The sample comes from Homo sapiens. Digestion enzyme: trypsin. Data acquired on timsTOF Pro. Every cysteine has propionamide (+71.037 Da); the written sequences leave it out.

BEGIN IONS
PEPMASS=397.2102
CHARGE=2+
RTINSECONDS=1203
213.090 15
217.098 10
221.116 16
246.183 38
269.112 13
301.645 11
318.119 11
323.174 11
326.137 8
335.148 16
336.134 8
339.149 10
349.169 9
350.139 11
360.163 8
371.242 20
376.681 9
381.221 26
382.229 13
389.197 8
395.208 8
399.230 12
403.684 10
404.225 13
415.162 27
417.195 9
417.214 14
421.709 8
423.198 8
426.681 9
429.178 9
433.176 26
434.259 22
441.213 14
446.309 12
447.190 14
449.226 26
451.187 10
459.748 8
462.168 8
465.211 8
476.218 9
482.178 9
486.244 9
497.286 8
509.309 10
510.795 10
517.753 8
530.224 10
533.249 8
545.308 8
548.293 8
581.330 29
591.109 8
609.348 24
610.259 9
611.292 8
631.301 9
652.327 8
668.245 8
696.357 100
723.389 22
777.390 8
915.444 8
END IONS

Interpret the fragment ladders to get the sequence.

The precursor has m/z 397.2102 and charge 2+, which gives a neutral mass of 792.406 Da.

With water plus a proton (19.018) as the starting point, the y ladder from the C-terminus reads:
y2 246.183: +227.165 = perhaps K + V (order unknown)
y4 434.259: +188.076 = perhaps G + M, or S + T (order unknown)
y5 581.330: +147.071 = F
y6 696.357: +115.027 = D
Between the last y ion and the whole peptide (MH+): 97.06 = P

Reading from the N-terminal end, the b series starts at a proton (1.007):
b2 213.090: +212.083 = perhaps D + P (order unknown)
b4 447.190: +234.100 = perhaps A + Y, or F + S, or H + P (order unknown)
Subtracting water and the last b ion from MH+: 328.21 = a gap (residues unknown)

Joining the ladders at b 447.190 and y 434.259: 87.03 = S
Joining the ladders at b 447.190 and y 246.183: 101.05 = T

Together the steps give PDFST<227.165>, with each open stretch written as its mass.

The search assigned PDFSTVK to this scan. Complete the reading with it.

VK weighs 227.163, for the gap of 227.165.
Calculated mass 792.402 Da; observed 792.406 Da.

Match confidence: high
Labelled peaks:
- 696.36: y6+
- 246.18: y2+
- 581.33: y5+
- 434.26: y4+
- 213.09: b2+
- 447.19: b4+
- 350.14: DFS internal
- 530.22: b5-H2O+
- 451.19: DFST internal
- 429.18: b4-H2O+